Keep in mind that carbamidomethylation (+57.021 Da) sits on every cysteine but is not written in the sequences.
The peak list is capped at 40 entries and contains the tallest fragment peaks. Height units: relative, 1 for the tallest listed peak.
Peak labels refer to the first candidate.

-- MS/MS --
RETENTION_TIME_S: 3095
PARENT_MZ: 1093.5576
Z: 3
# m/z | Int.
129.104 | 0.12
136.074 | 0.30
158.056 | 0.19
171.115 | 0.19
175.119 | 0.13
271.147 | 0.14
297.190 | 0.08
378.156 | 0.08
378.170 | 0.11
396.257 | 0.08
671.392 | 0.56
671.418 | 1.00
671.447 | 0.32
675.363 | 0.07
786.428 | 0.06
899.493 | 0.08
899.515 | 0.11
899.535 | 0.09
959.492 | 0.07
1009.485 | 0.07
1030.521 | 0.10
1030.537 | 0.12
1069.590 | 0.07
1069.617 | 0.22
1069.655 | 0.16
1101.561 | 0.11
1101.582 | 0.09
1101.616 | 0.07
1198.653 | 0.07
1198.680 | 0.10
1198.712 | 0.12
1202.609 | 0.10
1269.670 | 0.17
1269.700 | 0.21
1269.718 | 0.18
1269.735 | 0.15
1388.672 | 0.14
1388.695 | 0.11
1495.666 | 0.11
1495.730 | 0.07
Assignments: imm Y = 136.074, b1 = 158.056, y1 = 175.119, int(PAK) = 297.190, y6 = 671.418, b6 = 675.363, y8 = 899.535, b9 = 959.492, y19-NH3²⁺ = 1030.521, b10 = 1030.537, y10 = 1069.655, b11 = 1101.582, y11 = 1198.680, b12 = 1202.609, y12 = 1269.718, b14 = 1388.695
Best match: (carb)-NLPIGHGLNAATGEYVDMIAEGILDPAKVTR
Conf.: 0.35

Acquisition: The sample was sourced from Streptomyces globisporus. Recorded for this sample: material: mycelium; setting: rhizosphere isolate of wild medicinal plants; medium: ISP-4 broth; time: 3 days growth; extract: intracellular proteins, tryptic digest. The sample was digested using trypsin. What were the spectra measured on? TripleTOF 5600.